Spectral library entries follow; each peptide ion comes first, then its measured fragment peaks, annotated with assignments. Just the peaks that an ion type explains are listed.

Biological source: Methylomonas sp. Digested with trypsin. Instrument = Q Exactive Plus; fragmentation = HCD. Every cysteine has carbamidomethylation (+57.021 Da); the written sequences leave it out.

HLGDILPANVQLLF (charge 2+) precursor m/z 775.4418
101.072 174 immonium Q
110.072 175 immonium H
120.081 175 immonium F
166.086 68 y1
169.098 78 int(PA)
199.181 171 int(IL-CO)
214.155 72 int(QL-CO)
223.156 87 a2
227.176 105 int(IL)
228.134 136 int(VQ)
242.150 77 int(QL)
251.151 205 b2
279.171 145 y2
283.141 412 int(PAN)
382.208 170 int(PANV)
423.197 110 b4
466.256 120 b9^2
510.268 166 int(PANVQ)
515.788 203 b10^2
536.282 282 b5
621.370 141 a6
649.367 999 b6
817.458 157 b8
931.501 508 b9
1030.571 240 b10
1158.629 266 b11
1271.712 68 b12
Confidence: 0.99